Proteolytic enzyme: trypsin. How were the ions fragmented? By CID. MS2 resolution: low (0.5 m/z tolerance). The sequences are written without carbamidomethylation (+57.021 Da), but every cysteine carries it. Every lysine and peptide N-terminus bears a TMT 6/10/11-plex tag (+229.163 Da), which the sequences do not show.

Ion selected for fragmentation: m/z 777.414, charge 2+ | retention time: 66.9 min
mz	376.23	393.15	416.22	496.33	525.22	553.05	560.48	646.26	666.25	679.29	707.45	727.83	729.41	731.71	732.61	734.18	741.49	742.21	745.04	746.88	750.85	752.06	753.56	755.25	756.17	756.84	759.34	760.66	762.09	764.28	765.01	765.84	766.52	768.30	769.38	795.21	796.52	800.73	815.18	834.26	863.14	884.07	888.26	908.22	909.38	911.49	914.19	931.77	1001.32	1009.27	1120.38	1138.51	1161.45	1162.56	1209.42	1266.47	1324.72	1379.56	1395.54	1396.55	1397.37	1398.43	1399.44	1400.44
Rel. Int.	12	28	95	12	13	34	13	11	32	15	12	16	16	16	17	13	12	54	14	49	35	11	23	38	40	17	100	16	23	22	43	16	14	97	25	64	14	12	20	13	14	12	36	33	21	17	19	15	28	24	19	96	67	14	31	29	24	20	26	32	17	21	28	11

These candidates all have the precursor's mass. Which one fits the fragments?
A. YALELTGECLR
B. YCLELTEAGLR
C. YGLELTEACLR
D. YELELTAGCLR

The peptide is YCLELTEAGLR (B). b and y ions matched to peaks: 4 for A, 16 for B, 6 for C and 5 for D.

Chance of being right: 0.99
Fragment ions:
416.22 → y4
646.26 → y6
759.34 → y7
888.26 → y8
1001.32 → y9
1161.45 → y10
393.15 → b1
553.05 → b2
666.25 → b3
795.21 → b4
908.22 → b5
1009.27 → b6
1138.51 → b7
1209.42 → b8
1266.47 → b9
1379.56 → b10
1120.38 → b7-H2O
525.22 → a2
768.30 → prec-H2O++
909.38 → b5 isotope
1162.56 → y10 isotope